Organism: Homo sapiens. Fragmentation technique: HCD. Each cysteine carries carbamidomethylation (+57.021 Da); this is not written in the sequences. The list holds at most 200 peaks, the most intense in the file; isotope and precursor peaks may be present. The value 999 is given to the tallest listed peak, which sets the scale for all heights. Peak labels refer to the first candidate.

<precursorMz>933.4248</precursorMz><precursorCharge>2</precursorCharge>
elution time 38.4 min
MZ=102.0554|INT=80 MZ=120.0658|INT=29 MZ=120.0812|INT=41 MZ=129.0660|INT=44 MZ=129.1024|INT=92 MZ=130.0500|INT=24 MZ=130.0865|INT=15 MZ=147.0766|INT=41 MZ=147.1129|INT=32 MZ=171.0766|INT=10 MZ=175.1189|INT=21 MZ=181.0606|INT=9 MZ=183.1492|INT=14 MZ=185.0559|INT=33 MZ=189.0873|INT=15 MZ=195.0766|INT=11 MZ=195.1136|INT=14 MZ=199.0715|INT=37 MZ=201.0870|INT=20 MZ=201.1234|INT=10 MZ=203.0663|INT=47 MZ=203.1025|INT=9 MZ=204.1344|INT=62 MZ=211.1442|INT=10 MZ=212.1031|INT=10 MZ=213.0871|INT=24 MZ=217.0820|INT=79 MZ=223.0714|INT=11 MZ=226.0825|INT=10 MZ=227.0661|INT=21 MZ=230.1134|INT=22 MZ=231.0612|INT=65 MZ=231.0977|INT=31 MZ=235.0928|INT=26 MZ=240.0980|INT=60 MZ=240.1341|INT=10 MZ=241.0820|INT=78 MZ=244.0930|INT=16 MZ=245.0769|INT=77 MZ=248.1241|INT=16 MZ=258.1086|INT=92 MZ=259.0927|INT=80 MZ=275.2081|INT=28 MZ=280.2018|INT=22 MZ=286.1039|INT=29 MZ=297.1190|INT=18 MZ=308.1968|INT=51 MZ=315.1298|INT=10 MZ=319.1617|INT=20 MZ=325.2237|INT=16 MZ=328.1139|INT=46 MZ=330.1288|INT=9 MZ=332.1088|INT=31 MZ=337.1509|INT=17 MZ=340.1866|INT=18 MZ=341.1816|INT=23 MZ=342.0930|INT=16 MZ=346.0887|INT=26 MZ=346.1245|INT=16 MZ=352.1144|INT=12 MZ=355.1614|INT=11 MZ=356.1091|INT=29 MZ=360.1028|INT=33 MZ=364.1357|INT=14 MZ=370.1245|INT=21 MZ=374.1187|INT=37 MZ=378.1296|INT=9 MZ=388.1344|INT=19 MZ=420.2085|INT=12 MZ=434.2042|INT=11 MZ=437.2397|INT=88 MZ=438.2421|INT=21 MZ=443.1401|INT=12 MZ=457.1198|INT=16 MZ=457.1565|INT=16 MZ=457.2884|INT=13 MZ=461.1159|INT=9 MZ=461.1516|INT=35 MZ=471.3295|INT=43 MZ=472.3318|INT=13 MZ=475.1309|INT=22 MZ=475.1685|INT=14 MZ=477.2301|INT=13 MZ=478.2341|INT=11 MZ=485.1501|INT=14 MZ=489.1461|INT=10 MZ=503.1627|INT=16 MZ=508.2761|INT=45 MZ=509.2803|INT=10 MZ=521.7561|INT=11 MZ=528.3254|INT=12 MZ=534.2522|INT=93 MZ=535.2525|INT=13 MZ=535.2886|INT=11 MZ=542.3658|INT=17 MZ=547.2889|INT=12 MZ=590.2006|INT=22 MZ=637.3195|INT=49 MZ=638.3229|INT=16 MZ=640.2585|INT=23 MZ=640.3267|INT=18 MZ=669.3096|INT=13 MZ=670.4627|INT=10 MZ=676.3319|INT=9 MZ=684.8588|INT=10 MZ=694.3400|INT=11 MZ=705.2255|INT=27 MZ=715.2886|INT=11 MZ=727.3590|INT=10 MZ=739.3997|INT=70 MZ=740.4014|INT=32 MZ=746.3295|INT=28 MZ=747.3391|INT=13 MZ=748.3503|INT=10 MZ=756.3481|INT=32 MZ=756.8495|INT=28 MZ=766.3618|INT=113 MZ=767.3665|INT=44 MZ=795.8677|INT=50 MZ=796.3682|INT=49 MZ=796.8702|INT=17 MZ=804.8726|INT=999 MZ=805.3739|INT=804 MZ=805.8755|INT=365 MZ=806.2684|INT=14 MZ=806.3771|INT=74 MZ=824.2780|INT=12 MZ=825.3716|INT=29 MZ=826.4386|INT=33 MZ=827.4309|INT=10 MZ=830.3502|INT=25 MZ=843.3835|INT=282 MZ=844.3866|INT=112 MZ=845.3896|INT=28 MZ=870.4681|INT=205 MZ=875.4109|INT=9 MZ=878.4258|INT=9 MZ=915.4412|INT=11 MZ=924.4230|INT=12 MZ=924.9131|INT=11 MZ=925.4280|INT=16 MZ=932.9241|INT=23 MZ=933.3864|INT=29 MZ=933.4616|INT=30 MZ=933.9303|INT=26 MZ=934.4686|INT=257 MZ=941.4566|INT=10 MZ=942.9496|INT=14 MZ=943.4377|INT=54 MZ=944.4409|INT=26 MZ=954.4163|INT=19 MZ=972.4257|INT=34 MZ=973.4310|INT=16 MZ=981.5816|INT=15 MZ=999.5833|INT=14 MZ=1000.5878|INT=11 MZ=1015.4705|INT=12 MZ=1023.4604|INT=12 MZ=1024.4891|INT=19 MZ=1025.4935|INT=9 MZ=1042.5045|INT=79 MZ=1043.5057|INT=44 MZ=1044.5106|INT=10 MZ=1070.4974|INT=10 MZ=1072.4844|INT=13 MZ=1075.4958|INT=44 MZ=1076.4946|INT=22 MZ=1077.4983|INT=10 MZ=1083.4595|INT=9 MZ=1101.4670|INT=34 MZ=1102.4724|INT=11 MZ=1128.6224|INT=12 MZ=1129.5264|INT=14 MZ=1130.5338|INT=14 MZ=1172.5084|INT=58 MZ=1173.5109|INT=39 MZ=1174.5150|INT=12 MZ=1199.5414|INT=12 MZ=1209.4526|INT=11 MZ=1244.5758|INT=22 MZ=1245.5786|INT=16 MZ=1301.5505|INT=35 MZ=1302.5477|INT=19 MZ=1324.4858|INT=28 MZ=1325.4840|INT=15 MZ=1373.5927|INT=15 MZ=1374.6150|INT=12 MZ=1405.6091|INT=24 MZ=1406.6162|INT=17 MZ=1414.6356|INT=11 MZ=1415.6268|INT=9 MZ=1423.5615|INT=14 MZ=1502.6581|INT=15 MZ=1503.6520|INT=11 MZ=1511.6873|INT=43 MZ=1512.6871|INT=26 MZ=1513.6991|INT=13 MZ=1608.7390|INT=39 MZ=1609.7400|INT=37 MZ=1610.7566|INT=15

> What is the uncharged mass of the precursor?
1864.835 Da, the result of (m/z minus 1.00728) times 2.

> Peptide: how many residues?
Its length is 18 residues.

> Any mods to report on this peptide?
No, none to report.

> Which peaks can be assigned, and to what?
y1 +K (147.1129), y2 +G (204.1344), y3 +D (319.1617), y4 +T (420.2085), y5 +G (477.2301), y6 +G (534.2522), y8 +PD (746.3295), y9 +P (843.3835), y10 +E (972.4257), y11 +E (1101.4670), y12 +A (1172.5084), y13 +E (1301.5505), y14 +L (1414.6356), y15 +P (1511.6873), y15^2 (756.3481), y16 +P (1608.7390), y16^2 (804.8726), b2 +EQ (258.1086), b3 +P (355.1614), b6 +PLE (694.3400), b9 +AEE (1023.4604), y1-H2O (129.1024), y1-NH3 (130.0865), y9-H2O (825.3716), y10-H2O (954.4163), y11-H2O (1083.4595), y16-H2O^2 (795.8677), b2-H2O (240.0980), b2-NH3 (241.0820), b3-H2O (337.1509), b4-H2O (434.2042), b5-H2O (547.2889), b6-H2O (676.3319), a1 (102.0554), a2 (230.1134), precursor-H2O^2 (924.4230), precursor-NH3^2 (924.9131), int PL-CO (183.1492), int TD-CO (189.0873), int PP (195.1136), int TD-H2O (199.0715), int EA (201.0870), int PL (211.1442), int PD (213.0871), int TD (217.0820), int EE-CO (231.0977), int EE (259.0927), int PPL (308.1968), int EAE (330.1288), int PLE (340.1866), int PPLE (437.2397), int PPLEA (508.2761), int PPLEAE (637.3195), int PLEAEE (669.3096), int PPLE isotope (438.2421), int PPLEA isotope (509.2803), y6 isotope (535.2525), int PPLEAE isotope (638.3229), y8 isotope (747.3391), y15^2 isotope (756.8495), y16-H2O^2 isotope (796.3682), y16-H2O^2 2nd isotope (796.8702), y16^2 isotope (805.3739), y16^2 2nd isotope (805.8755), y16^2 3rd isotope (806.3771), y9 isotope (844.3866), y9 2nd isotope (845.3896), y10 isotope (973.4310), y11 isotope (1102.4724), y12 isotope (1173.5109), y12 2nd isotope (1174.5150), y13 isotope (1302.5477), y14 isotope (1415.6268), y15 isotope (1512.6871), y15 2nd isotope (1513.6991), y16 isotope (1609.7400), y16 2nd isotope (1610.7566)

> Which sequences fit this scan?
EQPPLEAEEPPDGGTDGK (high, 99%)

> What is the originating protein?
Protein mono-ADP-ribosyltransferase PARP10 (PARP10, Q53GL7), residues 689 to 706.

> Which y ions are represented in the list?
y1, y2, y3, y4, y5, y6, y8, y9, y10, y11, y12, y13, y14, y15 and y16.

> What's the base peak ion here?
Peak m/z 804.8726 -> y16^2: the last 16 residues (PPLEAEEPPDGGTDGK), charge 2+.

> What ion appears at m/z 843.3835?
The ion y9 gives the peak at m/z 843.3835; it corresponds to the last 9 residues (PPDGGTDGK), charge 1+.